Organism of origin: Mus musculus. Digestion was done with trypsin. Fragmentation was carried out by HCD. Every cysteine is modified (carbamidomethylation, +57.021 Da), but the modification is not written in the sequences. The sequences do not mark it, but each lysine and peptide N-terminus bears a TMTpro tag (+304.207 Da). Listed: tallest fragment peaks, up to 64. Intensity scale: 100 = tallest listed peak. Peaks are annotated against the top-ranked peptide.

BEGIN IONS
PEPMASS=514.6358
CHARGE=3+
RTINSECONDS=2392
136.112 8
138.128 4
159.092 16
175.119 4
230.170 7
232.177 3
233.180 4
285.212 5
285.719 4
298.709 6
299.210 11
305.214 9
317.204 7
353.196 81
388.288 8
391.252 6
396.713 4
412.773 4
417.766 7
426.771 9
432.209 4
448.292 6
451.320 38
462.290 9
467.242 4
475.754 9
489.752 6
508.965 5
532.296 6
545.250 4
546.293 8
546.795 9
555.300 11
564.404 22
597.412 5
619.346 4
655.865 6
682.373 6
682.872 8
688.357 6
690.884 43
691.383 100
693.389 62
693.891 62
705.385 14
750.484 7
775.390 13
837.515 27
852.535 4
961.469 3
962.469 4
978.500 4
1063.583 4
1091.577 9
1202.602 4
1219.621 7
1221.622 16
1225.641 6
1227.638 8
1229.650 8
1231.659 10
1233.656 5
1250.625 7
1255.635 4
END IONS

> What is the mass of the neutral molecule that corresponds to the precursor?
Subtract 1.00728 from the m/z and multiply the result by 3: 1540.886 Da.

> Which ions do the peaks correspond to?
451.320 → y1 +K
564.404 → y2 +L
750.484 → y3 +W
837.515 → y4 +S
705.385 → b3 +RED
353.196 → b3++
396.713 → b4++ +S
978.500 → b5 +W
489.752 → b5++
1091.577 → b6 +L
546.293 → b6++
1063.583 → y6-H2O
532.296 → y6-H2O++
688.357 → b3-NH3
775.390 → b4-NH3
961.469 → b5-NH3
508.965 → precursor-NH3+++
159.092 → immonium W
305.214 → intact tag
546.795 → b6++ iso1
962.469 → b5-NH3 iso1

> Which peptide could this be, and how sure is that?
REDSWLK - fairly high

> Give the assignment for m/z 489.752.
m/z 489.752 is identified as b5++, representing the first 5 residues (REDSW), charge 2+.

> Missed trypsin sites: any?
The peptide has 1, after R1.